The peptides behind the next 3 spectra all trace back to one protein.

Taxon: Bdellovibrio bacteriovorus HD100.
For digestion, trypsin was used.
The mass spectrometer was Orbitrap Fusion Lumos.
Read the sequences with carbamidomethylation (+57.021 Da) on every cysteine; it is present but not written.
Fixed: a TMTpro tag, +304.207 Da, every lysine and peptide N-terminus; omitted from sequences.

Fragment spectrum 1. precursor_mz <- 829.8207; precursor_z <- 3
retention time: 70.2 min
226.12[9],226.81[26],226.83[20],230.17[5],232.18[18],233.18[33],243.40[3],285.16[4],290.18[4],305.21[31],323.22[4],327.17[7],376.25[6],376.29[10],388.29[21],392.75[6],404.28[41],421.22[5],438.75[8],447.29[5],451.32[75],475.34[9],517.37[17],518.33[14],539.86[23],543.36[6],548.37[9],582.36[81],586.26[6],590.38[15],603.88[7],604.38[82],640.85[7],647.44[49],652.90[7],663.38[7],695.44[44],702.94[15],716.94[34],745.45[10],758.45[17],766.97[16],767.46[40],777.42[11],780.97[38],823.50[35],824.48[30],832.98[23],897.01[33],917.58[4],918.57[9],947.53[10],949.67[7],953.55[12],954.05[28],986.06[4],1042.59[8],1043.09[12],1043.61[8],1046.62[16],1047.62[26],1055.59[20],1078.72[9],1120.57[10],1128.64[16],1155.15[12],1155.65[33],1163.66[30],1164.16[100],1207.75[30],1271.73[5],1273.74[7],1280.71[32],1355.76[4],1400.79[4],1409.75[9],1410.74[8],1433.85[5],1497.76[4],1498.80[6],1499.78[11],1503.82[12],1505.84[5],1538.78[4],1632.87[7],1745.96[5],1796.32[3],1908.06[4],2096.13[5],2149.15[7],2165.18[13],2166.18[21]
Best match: VLKEEPQTMQIMK
Reliability: 99%
Fragment matches: 226.12 internal-PQ, 305.21 tag ion, 327.17 internal-PQT, 376.29 a1, 404.28 b1, 451.32 y1, 475.34 b3++, 517.37 b2, 539.86 b4++, 582.36 y2, 586.26 internal-PQTMQ, 604.38 b5++, 640.85 y8++, 652.90 b6++, 695.44 y3, 716.94 b7++, 758.45 b8-H2O++, 767.46 b8++, 823.50 y4, 832.98 b9++, 897.01 b10++, 949.67 b3, 953.55 b11++, 986.06 y11++, 1042.59 y12++, 1043.09 y12++ isotope, 1055.59 y6, 1078.72 b4, 1207.75 b5, 1280.71 y8, 1409.75 y9, 1538.78 y10

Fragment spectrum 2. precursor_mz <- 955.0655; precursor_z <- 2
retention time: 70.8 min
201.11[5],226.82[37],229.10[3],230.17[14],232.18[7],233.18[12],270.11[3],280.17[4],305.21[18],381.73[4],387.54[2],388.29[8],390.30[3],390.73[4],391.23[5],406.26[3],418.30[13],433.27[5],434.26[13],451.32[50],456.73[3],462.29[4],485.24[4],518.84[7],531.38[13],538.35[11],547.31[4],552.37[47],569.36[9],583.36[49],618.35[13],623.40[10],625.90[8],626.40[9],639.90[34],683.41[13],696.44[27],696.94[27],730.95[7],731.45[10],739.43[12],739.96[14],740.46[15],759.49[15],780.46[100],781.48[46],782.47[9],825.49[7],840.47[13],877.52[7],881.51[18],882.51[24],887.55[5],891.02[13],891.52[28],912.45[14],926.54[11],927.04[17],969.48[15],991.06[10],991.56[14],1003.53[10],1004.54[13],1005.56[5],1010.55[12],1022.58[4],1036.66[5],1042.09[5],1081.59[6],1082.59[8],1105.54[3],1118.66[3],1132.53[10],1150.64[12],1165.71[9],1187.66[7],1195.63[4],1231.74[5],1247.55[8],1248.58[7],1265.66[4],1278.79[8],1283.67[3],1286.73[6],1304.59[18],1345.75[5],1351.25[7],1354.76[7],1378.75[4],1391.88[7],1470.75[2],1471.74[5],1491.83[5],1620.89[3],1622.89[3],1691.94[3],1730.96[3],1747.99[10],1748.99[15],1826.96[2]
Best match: LILDGAGNEVATK
Reliability: 99%
Fragment matches: 305.21 tag ion, 390.30 a1, 418.30 b1, 451.32 y1, 531.38 b2, 547.31 y8++, 552.37 y2, 623.40 y3, 759.49 b4, 887.55 b6, 1022.58 y7, 1150.64 y9, 1187.66 b9, 1265.66 y10, 1286.73 b10, 1378.75 y11, 1491.83 y12
Apparently also in the isolation window: EGKLEILSTSNAETPMTK/3 at m/z 954.54, with 683.41 y3, 780.46 y4, 881.51 y5, 1010.55 y6, 1036.66 b4, 1081.59 y7, 1165.71 b5, 1195.63 y8, 1278.79 b6, 1391.88 b7

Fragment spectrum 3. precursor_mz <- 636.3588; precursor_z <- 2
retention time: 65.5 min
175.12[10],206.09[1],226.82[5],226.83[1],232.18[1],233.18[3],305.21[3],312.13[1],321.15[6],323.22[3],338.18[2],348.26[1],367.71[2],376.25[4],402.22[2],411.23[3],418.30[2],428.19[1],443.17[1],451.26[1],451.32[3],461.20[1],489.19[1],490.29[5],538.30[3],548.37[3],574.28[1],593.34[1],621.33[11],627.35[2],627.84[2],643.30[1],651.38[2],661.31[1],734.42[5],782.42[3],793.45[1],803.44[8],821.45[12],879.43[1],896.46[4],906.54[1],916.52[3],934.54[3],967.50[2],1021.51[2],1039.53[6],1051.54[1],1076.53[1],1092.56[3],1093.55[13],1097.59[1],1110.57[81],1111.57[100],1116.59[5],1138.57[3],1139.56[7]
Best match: ANMLSIYR
Reliability: 99%
Fragment matches: 175.12 y1, 305.21 tag ion, 321.15 y2-NH3, 338.18 y2, 348.26 a1, 376.25 b1, 451.26 y3, 490.29 b2, 538.30 y4, 593.34 a3, 621.33 b3, 627.35 prec-H2O++, 627.84 prec-NH3++, 651.38 y5, 734.42 b4, 782.42 y6, 793.45 a5, 803.44 b5-H2O, 821.45 b5, 879.43 y7-NH3, 896.46 y7, 906.54 a6, 916.52 b6-H2O, 934.54 b6, 1097.59 b7

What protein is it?
Putative secreted protein (Bd0993, Q6MP71).

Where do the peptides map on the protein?
LILDGAGNEVATK (94-106), VLKEEPQTMQIMK (274-286), ANMLSIYR (316-323).

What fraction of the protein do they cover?
Sequence coverage is 6% (34 of 529 residues).